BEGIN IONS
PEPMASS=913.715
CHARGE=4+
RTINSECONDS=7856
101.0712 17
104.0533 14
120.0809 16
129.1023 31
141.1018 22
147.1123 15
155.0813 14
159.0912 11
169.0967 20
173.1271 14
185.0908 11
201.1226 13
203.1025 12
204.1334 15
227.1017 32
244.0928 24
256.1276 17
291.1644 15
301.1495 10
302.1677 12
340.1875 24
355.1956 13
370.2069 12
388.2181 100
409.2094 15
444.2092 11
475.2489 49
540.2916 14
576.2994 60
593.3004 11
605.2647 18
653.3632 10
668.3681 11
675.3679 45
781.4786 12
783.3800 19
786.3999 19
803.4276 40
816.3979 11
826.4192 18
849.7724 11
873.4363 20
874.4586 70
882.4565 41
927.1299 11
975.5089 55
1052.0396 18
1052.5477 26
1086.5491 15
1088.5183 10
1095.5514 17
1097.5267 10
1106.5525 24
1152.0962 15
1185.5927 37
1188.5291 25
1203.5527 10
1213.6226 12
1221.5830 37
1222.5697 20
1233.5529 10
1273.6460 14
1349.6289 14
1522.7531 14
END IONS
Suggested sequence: APSVANIGSHC(+57.02)DLSLKIPEISIQDMTAQVTSPSGK
Est. probability: 99%
Modifications: carbamidomethylation on C11
Source protein: Filamin-A (Flna, Q8BTM8)
Location: 2150-2184
Order not fixed by the main ion series: A1-P2, A5-I7, G8-D12, L13-L15, K16-I17, P18-I20
Peak identities:
101.07 Q immonium
104.05 M immonium
129.10 y1-H2O
141.10 a2
147.11 y1
169.10 b2
173.13 int LS-CO
185.09 int PS
201.12 int LS
204.13 y2
227.10 int PE
244.09 int QD
256.13 b3
291.16 y3
301.15 int TAQ
340.19 int IPE
355.20 b4
370.21 y4-H2O
388.22 y4
444.21 int SIQD
475.25 y5
576.30 y6
605.26 b12(2+)
653.36 b7
675.37 y7
786.40 y8-NH3
803.43 y8
874.46 y9
882.46 b17(2+)
975.51 y10
1052.04 b20(2+)
1052.55 b20(2+) M+1
1086.55 b21-H2O(2+)
1095.55 b21(2+)
1106.55 y11
1152.10 b22(2+)
1203.55 y12-H2O
1213.62 y23-NH3(2+)
1221.58 y12
1273.65 b24(2+)
1349.63 y13
1522.75 b15

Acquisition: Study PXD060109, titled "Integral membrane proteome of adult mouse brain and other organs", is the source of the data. The sample was prepared from Mus musculus. Conditions of this sample: genotype: wild type; material: spleen; extract: integral membrane fraction (carbonate-extracted); time: adult. Enzyme used for proteolysis: trypsin.